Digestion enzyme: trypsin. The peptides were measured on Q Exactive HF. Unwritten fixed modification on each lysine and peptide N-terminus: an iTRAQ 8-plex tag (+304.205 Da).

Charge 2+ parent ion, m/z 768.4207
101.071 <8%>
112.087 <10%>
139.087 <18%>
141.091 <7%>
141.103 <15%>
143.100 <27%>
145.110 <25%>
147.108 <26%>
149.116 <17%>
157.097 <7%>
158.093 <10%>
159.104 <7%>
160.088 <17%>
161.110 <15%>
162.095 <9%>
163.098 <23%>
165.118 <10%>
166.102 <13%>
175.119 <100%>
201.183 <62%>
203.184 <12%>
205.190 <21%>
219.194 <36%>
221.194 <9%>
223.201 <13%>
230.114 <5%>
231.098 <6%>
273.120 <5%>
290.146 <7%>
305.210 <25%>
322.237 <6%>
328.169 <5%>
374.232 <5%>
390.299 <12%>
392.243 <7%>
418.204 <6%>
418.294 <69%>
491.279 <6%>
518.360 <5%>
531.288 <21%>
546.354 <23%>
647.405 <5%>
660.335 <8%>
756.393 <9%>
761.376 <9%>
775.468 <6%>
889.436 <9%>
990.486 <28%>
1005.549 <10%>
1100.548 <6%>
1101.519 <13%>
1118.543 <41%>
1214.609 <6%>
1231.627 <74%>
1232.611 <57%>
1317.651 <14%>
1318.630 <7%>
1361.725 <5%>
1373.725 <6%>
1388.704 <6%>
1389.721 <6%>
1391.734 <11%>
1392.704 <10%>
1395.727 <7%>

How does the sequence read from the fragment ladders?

The uncharged mass of the precursor at m/z 768.4207 (2+) is 1534.827 Da.

y ladder, read from the C-terminal end, beginning with water plus a proton (19.018):
y1 175.119: +156.101 = R
y2 290.146: +115.027 = D
y3 418.204: +128.058 = Q
y4 531.288: +113.084 = L/I
y5 660.335: +129.047 = E
y6 761.376: +101.041 = T
y7 889.436: +128.060 = Q
y8 990.486: +101.050 = T
y9 1118.543: +128.057 = Q
Subtract the last y ion from the whole peptide (MH+): 417.29 = L/I with the terminal +304.21

b series, read from the N-terminus, beginning at a proton (1.007):
b1 418.294: +417.287 = L/I with the terminal +304.21
b2 546.354: +128.060 = Q
b3 647.405: +101.051 = T
b4 775.468: +128.063 = Q
b6 1005.549: +230.081 = possibly E + T (order not shown)
b? 1361.725: +356.176 = a stretch of undetermined residues
From the last b ion to the whole peptide (MH+ - H2O): 156.10 = R

The matched sequence, LQTQTELQDR, has a theoretical mass of 1534.826 Da. The ladders do not distinguish L from I.

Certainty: confident
Peaks accounted for: 175.12 -> y1; 418.29 -> b1; 1118.54 -> y9; 990.49 -> y8; 546.35 -> b2; 531.29 -> y4; 1101.52 -> y9-NH3; 390.30 -> a1; 1005.55 -> b6; 158.09 -> y1-NH3; 112.09 -> imm. R-NH3; 761.38 -> y6; 889.44 -> y7; 660.34 -> y5; 101.07 -> imm. Q; 290.15 -> y2; 775.47 -> b4; 418.20 -> y3; 273.12 -> y2-NH3; 518.36 -> a2; 647.41 -> b3; 1361.73 -> b9